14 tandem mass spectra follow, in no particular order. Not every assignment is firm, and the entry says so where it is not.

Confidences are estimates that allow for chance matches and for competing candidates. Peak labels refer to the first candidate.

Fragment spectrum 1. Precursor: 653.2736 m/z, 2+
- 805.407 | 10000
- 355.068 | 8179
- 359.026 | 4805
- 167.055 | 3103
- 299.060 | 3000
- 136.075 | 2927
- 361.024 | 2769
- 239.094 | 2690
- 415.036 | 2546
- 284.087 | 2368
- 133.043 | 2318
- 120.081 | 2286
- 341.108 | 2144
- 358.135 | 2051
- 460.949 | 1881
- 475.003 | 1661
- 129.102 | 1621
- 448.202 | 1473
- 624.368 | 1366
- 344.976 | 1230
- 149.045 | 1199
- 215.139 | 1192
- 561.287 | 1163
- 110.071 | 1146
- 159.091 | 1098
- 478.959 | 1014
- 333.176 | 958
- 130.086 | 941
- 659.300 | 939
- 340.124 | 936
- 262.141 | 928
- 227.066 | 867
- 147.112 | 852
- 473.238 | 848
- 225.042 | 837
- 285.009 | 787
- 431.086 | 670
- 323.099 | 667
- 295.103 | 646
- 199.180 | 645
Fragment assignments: 147.11 y1 +K, 262.14 y2 +D, 333.18 y3 +A, 448.20 y4 +D, 561.29 y5 +L, 805.41 y7 +PF, 227.07 b2 +EN(-nh3), 284.09 b3 +G, 341.11 b4 +G, 129.10 y1-18, 130.09 y1-17, 323.10 b4-18, 473.24 internal-PFLD, 659.30 internal-PFLDAD, 120.08 F immonium, 133.04 C(cam) immonium
Putative IDs:
- EN(-nh3)GGC(cam)PFLDADK, probability 0.75
Precursor neutral mass: 1304.533 Da

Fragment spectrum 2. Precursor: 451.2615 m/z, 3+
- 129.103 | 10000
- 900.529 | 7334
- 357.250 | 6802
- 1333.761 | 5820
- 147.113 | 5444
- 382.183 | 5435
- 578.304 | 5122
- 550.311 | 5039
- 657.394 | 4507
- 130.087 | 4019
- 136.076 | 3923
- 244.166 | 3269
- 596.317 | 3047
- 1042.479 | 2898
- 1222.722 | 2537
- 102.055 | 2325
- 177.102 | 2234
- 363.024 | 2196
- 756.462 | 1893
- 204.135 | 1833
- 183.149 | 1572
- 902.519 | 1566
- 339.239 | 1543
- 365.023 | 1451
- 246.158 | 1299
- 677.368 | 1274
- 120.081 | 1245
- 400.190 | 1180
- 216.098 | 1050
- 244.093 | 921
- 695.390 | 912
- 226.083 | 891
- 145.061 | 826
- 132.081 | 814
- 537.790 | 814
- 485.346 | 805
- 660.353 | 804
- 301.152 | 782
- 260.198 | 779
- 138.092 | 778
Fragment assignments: 147.11 y1 +K, 260.20 y2 +I, 357.25 y3 +P, 485.35 y4 +K, 657.39 y5 +D(cam), 756.46 y6 +V, 1222.72 y10, 244.09 b2 +EN, 400.19 b3 +R, 596.32 b5 +PV, 695.39 b6 +V, 129.10 y1-18, 130.09 y1-17, 339.24 y3-18, 226.08 b2-18, 382.18 b3-18, 578.30 b5-18, 677.37 b6-18, 537.79 b9-18(2+), 102.06 a1, 216.10 a2, 301.15 internal-D(cam)K
Putative IDs:
- ENRPVVD(cam)KPIK, probability 0.90
Matched intensity: 58%; Source protein: Peptidase family M28 (SAMN05444388_102191, A0A1M5IP66); Precursor neutral mass: 1350.763 Da; Residues whose order the peaks leave open: P4-V5

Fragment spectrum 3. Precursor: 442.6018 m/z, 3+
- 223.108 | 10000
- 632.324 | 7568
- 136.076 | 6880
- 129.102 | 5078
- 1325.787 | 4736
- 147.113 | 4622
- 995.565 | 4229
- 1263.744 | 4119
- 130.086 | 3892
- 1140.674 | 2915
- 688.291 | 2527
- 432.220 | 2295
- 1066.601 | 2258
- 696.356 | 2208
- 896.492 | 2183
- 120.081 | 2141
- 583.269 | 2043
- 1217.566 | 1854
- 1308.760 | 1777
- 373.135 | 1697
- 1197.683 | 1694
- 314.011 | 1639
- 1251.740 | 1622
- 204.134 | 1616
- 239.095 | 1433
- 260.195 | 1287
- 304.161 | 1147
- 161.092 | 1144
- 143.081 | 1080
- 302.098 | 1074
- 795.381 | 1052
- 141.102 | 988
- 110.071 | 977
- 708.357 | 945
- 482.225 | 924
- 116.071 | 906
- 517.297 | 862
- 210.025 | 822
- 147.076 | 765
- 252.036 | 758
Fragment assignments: 147.11 y1 +K, 260.20 y2 +L, 1140.67 y10, 896.49 b7, 995.57 b8 +V, 1066.60 b9 +A, 129.10 y1-18, 130.09 y1-17, 141.10 b2-18(2+), 1325.79 precursor
Putative IDs:
- (cam)-KLDRPTQVALK, probability 0.30
- KLD(cam)RPTQVALK, probability 0.30
- K(cam)LDRPTQVALK, probability 0.10
Precursor neutral mass: 1324.784 Da

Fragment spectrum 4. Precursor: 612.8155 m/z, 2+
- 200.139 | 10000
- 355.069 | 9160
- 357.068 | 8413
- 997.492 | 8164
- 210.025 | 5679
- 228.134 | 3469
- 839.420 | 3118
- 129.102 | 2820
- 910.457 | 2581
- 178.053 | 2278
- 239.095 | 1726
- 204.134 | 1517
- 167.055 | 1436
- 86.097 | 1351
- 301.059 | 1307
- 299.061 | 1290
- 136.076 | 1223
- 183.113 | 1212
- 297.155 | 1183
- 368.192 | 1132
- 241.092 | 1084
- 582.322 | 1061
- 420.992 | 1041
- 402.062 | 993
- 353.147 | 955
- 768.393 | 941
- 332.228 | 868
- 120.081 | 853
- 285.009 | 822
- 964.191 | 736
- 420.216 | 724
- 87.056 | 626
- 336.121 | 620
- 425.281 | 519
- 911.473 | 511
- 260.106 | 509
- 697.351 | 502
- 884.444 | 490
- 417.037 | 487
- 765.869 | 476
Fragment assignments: 332.23 y2 +K(cam)K, 582.32 y4 +SY, 697.35 y5 +D, 768.39 y6 +A, 839.42 y7 +A, 420.22 y7(2+), 910.46 y8 +A, 997.49 y9 +S, 228.13 b2 +NL, 129.10 y1-18, 297.16 b3-18, 368.19 b4-18, 87.06 a1, 200.14 a2, 86.10 L/I immonium, 136.08 Y immonium
Putative IDs:
- NLSAAADSYK(cam)K, probability 0.60
- NLSAAADSYKK(cam), probability 0.15
Precursor neutral mass: 1223.616 Da

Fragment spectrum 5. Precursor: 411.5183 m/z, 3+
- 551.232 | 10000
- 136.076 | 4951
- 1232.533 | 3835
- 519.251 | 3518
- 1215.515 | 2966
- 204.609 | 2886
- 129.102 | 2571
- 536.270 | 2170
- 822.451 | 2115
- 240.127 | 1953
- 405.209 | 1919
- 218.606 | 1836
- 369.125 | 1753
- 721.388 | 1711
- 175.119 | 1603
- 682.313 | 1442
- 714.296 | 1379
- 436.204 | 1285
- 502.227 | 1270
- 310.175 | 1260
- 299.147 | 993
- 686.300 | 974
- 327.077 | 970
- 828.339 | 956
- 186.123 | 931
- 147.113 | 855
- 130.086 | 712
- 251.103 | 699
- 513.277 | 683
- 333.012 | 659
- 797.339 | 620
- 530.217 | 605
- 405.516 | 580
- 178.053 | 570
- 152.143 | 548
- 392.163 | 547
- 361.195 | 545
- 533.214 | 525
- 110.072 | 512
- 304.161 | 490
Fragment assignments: 175.12 y1 +R, 304.16 y2 +E, 405.21 y3 +T, 519.25 y4 +N, 682.31 y5 +Y, 797.34 y6 +D, 299.15 b2 +(fo)-NR, 436.20 b3 +H, 218.61 b3(2+), 551.23 b4 +D, 714.30 b5 +Y, 828.34 b6 +N, 502.23 y4-17, 686.30 a5, 405.52 precursor-18(3+), 1232.53 precursor, 110.07 H immonium, 136.08 Y immonium
Putative IDs:
- (fo)-NRHDYNTER, probability 0.90
Matched intensity: 57%; Source protein: Small ribosomal subunit protein uS15 (rpsO, A5FJZ2); Precursor neutral mass: 1231.533 Da; Residues whose order the peaks leave open: N1-R2

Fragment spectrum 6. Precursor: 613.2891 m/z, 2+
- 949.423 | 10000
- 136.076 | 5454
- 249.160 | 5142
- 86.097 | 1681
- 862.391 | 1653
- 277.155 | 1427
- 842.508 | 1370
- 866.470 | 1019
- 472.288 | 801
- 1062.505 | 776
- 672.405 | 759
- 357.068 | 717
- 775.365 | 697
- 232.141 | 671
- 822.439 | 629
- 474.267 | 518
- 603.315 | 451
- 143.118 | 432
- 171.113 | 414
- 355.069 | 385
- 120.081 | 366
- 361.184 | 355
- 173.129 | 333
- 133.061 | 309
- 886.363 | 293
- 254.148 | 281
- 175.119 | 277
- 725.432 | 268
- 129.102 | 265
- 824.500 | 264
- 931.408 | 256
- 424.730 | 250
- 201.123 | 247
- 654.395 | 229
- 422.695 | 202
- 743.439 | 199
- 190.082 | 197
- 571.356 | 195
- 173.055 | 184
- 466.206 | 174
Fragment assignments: 175.12 y1 +R, 232.14 y2 +G, 361.18 y3 +E, 474.27 y4 +L, 603.32 y5 +E, 775.37 y6 +D(cam), 862.39 y7 +S, 949.42 y8 +S, 1062.51 y9 +L, 277.16 b2 +YL, 422.70 y7-18(2+), 931.41 y8-18, 466.21 y8-18(2+), 249.16 a2, 173.13 internal-LS-28, 201.12 internal-LS, 86.10 L/I immonium, 136.08 Y immonium
Putative IDs:
- YLSSD(cam)ELEGR, probability 0.70
Precursor neutral mass: 1224.564 Da

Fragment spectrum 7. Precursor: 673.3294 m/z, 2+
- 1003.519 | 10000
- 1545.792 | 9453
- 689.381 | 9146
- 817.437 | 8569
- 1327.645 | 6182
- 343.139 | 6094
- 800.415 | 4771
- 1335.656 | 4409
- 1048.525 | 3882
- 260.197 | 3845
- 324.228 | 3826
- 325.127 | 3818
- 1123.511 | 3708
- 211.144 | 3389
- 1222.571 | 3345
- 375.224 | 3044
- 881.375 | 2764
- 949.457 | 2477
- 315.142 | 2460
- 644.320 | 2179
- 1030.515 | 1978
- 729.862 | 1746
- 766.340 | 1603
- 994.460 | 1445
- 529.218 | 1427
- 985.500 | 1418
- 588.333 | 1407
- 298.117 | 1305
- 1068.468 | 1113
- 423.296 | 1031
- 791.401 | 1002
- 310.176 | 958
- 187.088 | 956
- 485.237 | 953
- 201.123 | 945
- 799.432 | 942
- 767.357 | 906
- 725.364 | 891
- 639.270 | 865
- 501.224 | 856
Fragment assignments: 260.20 y2 +IK, 375.22 y3 +D, 588.33 y5 +NV, 689.38 y6 +T, 817.44 y7 +Q, 1003.52 y8 +W, 343.14 b2 +(fo)-QW, 529.22 b3 +W, 799.43 y7-18, 800.42 y7-17, 985.50 y8-18, 325.13 b2-18, 639.27 b4-18, 315.14 a2, 501.22 a3
Putative IDs:
- (fo)-QWWQTNVDIK, probability 0.85
Matched intensity: 48%; Source protein: TonB-linked outer membrane protein, SusC/RagA family (SAMN05444388_103393, A0A1M5LAZ5); Precursor neutral mass: 1344.644 Da; Residues whose order the peaks leave open: Q1-W2, N6-V7, I9-K10

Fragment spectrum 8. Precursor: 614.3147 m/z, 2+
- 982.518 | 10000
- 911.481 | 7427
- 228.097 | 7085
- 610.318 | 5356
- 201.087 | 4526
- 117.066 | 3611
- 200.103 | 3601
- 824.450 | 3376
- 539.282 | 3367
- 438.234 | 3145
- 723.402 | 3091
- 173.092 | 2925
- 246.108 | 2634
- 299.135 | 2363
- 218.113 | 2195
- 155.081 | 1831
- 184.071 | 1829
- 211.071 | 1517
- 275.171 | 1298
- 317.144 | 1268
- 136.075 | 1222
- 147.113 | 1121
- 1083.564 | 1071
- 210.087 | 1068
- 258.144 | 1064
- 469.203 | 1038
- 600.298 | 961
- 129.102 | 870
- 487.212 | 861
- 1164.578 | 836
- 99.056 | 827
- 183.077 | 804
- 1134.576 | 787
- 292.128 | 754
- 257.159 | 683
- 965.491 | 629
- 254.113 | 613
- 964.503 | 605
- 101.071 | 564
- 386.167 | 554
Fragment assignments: 147.11 y1 +K, 275.17 y2 +Q, 438.23 y3 +Y, 539.28 y4 +T, 610.32 y5 +A, 723.40 y6 +I, 824.45 y7 +T, 911.48 y8 +S, 982.52 y9 +A, 1083.56 y10 +T, 246.11 b2 +(cam)-ST, 317.14 b3 +A, 129.10 y1-18, 257.16 y2-18, 258.14 y2-17, 964.50 y9-18, 965.49 y9-17, 228.10 b2-18, 299.14 b3-18, 386.17 b4-18, 487.21 b5-18, 600.30 b6-18, 117.07 a1, 218.11 a2, 155.08 internal-TA-18, 173.09 internal-TA, 292.13 internal-YQ, 101.07 Q immonium, 136.08 Y immonium
Putative IDs:
- (cam)-STASTIATYQK, probability 0.85
Matched intensity: 80%; Source protein: TonB-dependent Receptor Plug Domain (SAMN05444388_10978, A0A1M5S0F2); Precursor neutral mass: 1226.615 Da; Residues whose order the peaks leave open: none

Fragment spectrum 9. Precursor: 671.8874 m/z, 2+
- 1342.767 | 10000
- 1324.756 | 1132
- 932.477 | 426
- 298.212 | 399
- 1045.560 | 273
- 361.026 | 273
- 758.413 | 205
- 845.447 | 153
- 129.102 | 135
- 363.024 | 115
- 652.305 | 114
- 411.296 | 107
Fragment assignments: 758.41 y6, 845.45 y7 +S, 1342.77 precursor
Putative IDs:
- TIGLISVD(cam)PSKR, probability 0.30
- TIGLISVDPSK(cam)R, probability 0.05
Precursor neutral mass: 1341.760 Da

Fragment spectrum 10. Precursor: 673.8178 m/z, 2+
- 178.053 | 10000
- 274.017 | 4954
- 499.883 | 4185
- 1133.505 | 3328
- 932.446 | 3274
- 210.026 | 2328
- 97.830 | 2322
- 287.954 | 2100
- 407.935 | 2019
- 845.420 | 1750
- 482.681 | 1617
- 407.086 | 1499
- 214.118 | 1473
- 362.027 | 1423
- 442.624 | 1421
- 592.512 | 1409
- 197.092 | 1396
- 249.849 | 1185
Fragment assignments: 845.42 y7, 932.45 y8 +S, 1133.51 y10 +SN, 214.12 b2 +VN, 197.09 b2-17
Putative IDs:
- VNSNSD(cam)AANLER, probability 0.20
- VNSNSDAANLE(cam)R, probability 0.20
Precursor neutral mass: 1345.621 Da

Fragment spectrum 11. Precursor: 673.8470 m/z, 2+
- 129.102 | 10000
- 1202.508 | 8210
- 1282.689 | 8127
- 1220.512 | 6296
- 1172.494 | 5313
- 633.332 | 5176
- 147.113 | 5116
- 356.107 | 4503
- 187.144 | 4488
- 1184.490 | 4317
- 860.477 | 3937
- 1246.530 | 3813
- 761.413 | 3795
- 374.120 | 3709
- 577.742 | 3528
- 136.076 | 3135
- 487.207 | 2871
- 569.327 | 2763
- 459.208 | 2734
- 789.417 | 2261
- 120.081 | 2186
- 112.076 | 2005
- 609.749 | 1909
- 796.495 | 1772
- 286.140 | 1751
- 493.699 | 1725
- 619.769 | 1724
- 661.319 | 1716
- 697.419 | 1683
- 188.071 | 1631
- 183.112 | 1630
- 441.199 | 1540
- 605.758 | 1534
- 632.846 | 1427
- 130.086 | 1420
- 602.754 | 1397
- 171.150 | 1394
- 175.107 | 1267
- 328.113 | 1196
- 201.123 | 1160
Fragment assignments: -
Putative IDs: unidentified
Precursor neutral mass: 1345.679 Da

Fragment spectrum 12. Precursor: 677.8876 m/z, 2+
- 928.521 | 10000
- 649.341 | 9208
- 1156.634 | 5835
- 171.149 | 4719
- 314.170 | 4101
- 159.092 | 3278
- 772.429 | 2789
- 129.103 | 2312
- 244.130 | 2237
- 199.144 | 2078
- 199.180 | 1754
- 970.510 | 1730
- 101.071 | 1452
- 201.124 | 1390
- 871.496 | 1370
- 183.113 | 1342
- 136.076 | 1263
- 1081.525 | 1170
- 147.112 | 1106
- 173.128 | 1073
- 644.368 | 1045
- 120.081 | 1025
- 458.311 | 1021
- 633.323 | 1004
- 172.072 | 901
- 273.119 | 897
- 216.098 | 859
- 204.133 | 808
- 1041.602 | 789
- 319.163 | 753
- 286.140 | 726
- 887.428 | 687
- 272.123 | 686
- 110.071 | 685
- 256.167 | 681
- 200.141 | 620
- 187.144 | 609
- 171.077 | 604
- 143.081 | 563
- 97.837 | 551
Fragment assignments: 458.31 y4, 644.37 y5 +E(cam), 772.43 y6 +Q, 871.50 y7 +V, 928.52 y8 +G, 1041.60 y9 +L, 1156.63 y10 +D, 199.14 b2 +VV, 314.17 b3 +D, 171.15 a2, 286.14 internal-DLG, 101.07 Q immonium
Putative IDs:
- VVDLGVQE(cam)GIIR, probability 0.75
Precursor neutral mass: 1353.761 Da

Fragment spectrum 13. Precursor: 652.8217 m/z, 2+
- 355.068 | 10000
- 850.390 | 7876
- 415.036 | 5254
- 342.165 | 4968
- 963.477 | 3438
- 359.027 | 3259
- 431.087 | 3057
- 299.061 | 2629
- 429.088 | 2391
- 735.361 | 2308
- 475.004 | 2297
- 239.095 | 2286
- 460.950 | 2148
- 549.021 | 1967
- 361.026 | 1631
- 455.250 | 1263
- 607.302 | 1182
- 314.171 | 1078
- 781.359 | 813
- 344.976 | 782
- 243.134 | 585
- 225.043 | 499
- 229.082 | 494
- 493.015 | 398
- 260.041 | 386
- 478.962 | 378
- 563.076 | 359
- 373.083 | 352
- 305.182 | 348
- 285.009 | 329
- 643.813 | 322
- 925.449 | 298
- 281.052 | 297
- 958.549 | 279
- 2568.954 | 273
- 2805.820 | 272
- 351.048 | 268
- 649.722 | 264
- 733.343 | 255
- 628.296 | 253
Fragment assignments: 305.18 y3 +SAK, 607.30 y6 +SSQ, 735.36 y8 +GA, 850.39 y9 +D, 963.48 y10 +I, 229.08 b2 +(fo)-EA, 342.17 b3 +L, 455.25 b4 +I, 314.17 a3, 643.81 precursor-18(2+)
Putative IDs:
- (fo)-EALIDGASSQSAK, probability 0.90
Matched intensity: 34%; Source protein: Putative metalloprotease (SAMN05444388_103210, A0A1M5KTU8); Precursor neutral mass: 1303.629 Da; Residues whose order the peaks leave open: E1-A2, G6-A7, S8-Q10, S11-K13

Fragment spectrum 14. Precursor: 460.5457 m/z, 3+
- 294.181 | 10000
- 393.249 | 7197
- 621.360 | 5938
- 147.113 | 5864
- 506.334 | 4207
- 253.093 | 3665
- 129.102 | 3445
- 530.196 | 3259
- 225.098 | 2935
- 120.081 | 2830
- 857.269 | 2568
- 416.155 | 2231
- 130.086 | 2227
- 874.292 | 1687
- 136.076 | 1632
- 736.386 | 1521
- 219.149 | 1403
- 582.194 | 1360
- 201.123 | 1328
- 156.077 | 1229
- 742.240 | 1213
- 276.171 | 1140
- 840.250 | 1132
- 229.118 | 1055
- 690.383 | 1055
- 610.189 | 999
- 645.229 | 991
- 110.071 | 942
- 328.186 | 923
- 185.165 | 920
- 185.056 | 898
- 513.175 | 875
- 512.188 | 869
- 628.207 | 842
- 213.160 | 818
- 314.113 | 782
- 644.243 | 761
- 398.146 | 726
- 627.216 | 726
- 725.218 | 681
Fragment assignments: 147.11 y1 +K, 294.18 y2 +F, 393.25 y3 +V, 506.33 y4 +I, 621.36 y5 +D, 736.39 y6 +N(deam), 253.09 b2 +DH, 416.16 b3 +Y, 530.20 b4 +N, 644.24 b5 +N, 874.29 b7 +N(deam)D, 129.10 y1-18, 130.09 y1-17, 276.17 y2-18, 398.15 b3-18, 512.19 b4-18, 513.18 b4-17, 627.22 b5-17, 314.11 b5-17(2+), 742.24 b6-17, 857.27 b7-17, 225.10 a2, 185.17 internal-IV-28, 201.12 internal-DI-28, 213.16 internal-IV, 229.12 internal-DI, 328.19 internal-DIV, 110.07 H immonium, 120.08 F immonium, 136.08 Y immonium
Putative IDs:
- DHYNNN(deam)DIVFK, probability 0.95
Matched intensity: 88%; Source protein: Conserved repeat domain protein (Fjoh_3952, A5FCV7); Precursor neutral mass: 1378.615 Da; Residues whose order the peaks leave open: D1-H2

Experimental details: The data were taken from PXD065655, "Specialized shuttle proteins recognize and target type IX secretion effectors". organism=Flavobacterium johnsoniae. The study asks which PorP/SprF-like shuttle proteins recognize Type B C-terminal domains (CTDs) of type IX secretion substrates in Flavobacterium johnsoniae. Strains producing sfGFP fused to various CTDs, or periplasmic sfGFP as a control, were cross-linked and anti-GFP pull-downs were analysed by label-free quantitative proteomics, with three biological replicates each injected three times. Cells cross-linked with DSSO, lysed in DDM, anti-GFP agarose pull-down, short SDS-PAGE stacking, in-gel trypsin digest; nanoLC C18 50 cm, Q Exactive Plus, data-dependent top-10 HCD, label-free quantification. The protease here was trypsin. Acquisition instrument: Q Exactive Plus. Fragments with a clear isotope pattern were recalculated as singly charged ions.